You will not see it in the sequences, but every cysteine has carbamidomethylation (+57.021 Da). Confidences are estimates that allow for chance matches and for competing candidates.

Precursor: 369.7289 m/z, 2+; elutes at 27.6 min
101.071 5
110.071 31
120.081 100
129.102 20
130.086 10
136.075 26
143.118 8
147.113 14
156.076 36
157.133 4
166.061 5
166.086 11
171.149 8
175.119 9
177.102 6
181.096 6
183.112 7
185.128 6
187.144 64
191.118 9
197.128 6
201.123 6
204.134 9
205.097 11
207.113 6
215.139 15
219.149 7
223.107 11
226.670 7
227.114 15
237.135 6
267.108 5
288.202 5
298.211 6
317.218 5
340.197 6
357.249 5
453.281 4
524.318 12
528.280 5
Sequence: TLALLAH
Reliability: confident
Lower-ranked matches: -
Calculated monoisotopic mass: 737.4436 Da; Precursor mass error: -0.4 ppm; Intensity explained: 37%; Bonds covered: 5 of 6; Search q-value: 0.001; Precursor neutral mass: 737.443 Da; Termini: one end was not made by the enzyme
Peak annotations:
110.071,imm. H
156.076,y1
187.144,a2
197.128,b2-H2O
215.139,b2
227.114,y2
298.211,int(LAL)
340.197,y3
453.281,y4
524.318,y5

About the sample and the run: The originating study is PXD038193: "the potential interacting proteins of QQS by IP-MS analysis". Sample species: Arabidopsis thaliana. Anthers at flower stages 12-15 were collected; proteins were immunoprecipitated via the FLAG or GFP tag and analysed by LC-MS/MS on an LTQ instrument. Conditions of this sample: material: anthers; time: flower stage 12-15; genotype: wild type; extract: anti-FLAG immunoprecipitation. Digestion was done with trypsin. Instrument: LTQ (fragmentation by HCD).